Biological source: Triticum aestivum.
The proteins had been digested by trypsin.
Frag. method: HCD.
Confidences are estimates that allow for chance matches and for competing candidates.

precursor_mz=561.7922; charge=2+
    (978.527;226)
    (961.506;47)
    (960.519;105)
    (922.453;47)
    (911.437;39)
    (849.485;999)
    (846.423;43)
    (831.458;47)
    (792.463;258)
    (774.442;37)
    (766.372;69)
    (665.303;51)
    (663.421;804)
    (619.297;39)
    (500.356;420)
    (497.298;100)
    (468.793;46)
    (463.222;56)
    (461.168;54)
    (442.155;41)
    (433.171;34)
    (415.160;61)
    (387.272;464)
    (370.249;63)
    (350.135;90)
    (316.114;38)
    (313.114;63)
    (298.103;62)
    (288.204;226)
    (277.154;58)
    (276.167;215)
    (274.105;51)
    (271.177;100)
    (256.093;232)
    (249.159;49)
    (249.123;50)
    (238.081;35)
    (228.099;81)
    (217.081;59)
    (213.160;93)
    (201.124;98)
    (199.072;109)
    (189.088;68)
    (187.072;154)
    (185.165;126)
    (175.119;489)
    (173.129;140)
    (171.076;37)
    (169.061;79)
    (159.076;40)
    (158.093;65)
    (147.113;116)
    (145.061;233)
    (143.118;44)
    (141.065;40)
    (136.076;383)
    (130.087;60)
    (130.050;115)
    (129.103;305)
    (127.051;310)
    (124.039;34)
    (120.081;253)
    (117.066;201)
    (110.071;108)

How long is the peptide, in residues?
Length: 10 residues.

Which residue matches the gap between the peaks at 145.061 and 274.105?
The interval measures 129.044 and matches glutamate (E), residue mass 129.043.

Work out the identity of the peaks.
{"175.12": "y1 +R", "288.20": "y2 +L", "387.27": "y3 +V", "500.36": "y4 +I", "663.42": "y5 +Y", "792.46": "y6 +E", "849.49": "y7 +G", "978.53": "y8 +E", "145.06": "b2 +GS", "274.11": "b3 +E", "158.09": "y1-NH3", "271.18": "y2-NH3", "370.25": "y3-NH3", "960.52": "y8-H2O", "961.51": "y8-NH3", "127.05": "b2-H2O", "256.09": "b3-H2O", "313.11": "b4-H2O", "442.16": "b5-H2O", "117.07": "a2", "159.08": "internal EG-CO", "169.06": "internal EG-H2O", "185.17": "internal IV-CO", "187.07": "internal EG", "189.09": "internal SE-CO", "199.07": "internal SE-H2O", "213.16": "internal IV", "217.08": "internal SE", "249.16": "internal YI-CO", "277.15": "internal YI", "298.10": "internal EGE-H2O", "316.11": "internal EGE", "350.14": "internal GEY", "463.22": "internal GEYI", "136.08": "imm Y"}

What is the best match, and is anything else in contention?
GSEGEYIVLR
P(correct): 0.99